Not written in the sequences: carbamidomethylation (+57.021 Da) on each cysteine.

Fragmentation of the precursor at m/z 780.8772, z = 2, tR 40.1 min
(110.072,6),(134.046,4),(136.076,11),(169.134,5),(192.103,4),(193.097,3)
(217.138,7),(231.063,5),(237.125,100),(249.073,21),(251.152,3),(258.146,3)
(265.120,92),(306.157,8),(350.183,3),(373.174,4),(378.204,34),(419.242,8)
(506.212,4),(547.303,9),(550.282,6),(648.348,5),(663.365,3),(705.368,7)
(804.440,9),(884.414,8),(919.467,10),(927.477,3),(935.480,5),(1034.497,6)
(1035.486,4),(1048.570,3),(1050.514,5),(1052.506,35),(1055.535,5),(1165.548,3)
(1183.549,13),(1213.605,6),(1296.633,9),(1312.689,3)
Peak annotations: 134.05: y1 +D, 249.07: y2 +D, 506.21: y5 +TGV, 884.41: y8 +HLQ, 1052.51: y10 +PA, 1183.55: y11 +M, 1296.63: y12 +I, 265.12: b2 +TY, 378.20: b3 +I, 927.48: b8, 1055.54: b9 +Q, 1213.61: b11 +TG, 1312.69: b12 +V, 231.06: y2-H2O, 1034.50: y10-H2O, 1035.49: y10-NH3, 237.13: a2, 251.15: int HL, 258.15: int TGV, 306.16: int PAH, 373.17: int TGVD, 419.24: int PAHL, 547.30: int PAHLQ, 648.35: int PAHLQT, 110.07: imm. H, 136.08: imm. Y
Proposed peptide: TYIMPAHLQTGVDD - almost certain, 99%
Mods: none; Molecular formula: C68H105N17O23S; Calculated mass: 1559.7290 Da; Cleavages seen: 9 of 13; Taxon: Homo sapiens; Precursor neutral mass: 1559.740 Da; Order taken from the database: T1-Y2, P5-A6, H7-L8, T10-G11

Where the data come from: Sample: Homo sapiens. The spectra were recorded with HCD fragmentation.